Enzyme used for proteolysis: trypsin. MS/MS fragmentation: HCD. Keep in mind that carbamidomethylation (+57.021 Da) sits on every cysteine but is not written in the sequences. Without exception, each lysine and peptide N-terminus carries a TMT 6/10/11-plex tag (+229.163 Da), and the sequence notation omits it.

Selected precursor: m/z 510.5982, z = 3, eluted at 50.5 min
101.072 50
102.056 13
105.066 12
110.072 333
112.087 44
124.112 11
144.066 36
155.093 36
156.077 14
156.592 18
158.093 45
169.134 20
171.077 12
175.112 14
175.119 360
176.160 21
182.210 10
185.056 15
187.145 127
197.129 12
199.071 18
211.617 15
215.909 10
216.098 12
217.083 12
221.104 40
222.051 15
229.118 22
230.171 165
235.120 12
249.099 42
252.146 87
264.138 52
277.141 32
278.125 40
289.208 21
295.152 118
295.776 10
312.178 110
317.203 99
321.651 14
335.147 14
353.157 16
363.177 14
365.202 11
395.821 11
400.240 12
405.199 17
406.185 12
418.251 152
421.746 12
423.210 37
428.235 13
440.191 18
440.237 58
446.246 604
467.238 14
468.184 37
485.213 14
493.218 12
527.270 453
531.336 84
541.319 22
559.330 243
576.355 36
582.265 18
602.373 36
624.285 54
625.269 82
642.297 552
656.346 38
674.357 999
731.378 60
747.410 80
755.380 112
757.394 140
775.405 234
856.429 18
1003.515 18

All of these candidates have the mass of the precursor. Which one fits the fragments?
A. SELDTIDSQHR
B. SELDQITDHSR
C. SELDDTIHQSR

Answer: A
A count of matched b and y ions gives 16 for A, 6 for B and 9 for C.

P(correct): 99%
Peak identities:
| m/z | ion |
|---|---|
| 175.12 | y1 |
| 312.18 | y2 |
| 156.59 | y2++ |
| 440.24 | y3 |
| 527.27 | y4 |
| 264.14 | y4++ |
| 642.30 | y5 |
| 321.65 | y5++ |
| 755.38 | y6 |
| 856.43 | y7 |
| 405.20 | y10+++ |
| 317.20 | b1 |
| 446.25 | b2 |
| 559.33 | b3 |
| 674.36 | b4 |
| 775.41 | b5 |
| 1003.52 | b7 |
| 158.09 | y1-NH3 |
| 295.15 | y2-NH3 |
| 423.21 | y3-NH3 |
| 624.29 | y5-H2O |
| 625.27 | y5-NH3 |
| 428.24 | b2-H2O |
| 541.32 | b3-H2O |
| 656.35 | b4-H2O |
| 757.39 | b5-H2O |
| 289.21 | a1 |
| 418.25 | a2 |
| 531.34 | a3 |
| 747.41 | a5 |
| 199.07 | int. DT-H2O |
| 216.10 | int. SQ |
| 217.08 | int. DT |
| 229.12 | int. LD |
| 335.15 | int. SQH-H2O |
| 353.16 | int. SQH |
| 468.18 | int. DSQH |
| 101.07 | Imm-Q |
| 102.06 | Imm-E |
| 110.07 | Imm-H |
| 112.09 | Imm-R-NH3 |
| 230.17 | intact tag |